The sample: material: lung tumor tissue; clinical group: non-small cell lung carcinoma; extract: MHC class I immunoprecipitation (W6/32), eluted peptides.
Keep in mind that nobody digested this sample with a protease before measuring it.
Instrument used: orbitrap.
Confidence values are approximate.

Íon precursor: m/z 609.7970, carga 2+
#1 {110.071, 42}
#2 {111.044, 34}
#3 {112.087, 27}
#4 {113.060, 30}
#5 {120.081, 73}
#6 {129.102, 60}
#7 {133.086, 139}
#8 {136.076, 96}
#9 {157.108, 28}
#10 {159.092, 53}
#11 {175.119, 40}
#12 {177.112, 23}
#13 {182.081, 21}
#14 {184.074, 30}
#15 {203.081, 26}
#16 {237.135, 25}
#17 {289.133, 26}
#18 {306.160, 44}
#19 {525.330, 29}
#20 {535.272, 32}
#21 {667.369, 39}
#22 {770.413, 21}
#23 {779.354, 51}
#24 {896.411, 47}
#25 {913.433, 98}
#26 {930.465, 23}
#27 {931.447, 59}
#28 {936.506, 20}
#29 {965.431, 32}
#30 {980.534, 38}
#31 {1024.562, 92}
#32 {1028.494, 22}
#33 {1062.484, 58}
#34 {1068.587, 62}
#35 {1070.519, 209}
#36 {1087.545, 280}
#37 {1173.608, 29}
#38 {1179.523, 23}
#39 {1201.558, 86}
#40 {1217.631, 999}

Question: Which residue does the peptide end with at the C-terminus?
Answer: That is methionine (M).

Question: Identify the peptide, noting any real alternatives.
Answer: RPWLNMDRM
Assignment confidence: 0.99

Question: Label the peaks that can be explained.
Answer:
112.087,Imm-R-NH3
159.092,Imm-W
237.135,b2-NH3
289.133,y2-NH3
306.160,y2
535.272,b8++
667.369,b5
779.354,y6
896.411,b7-NH3
913.433,b7
965.431,y7
1062.484,y8

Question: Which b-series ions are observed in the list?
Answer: b5, b7 and b8.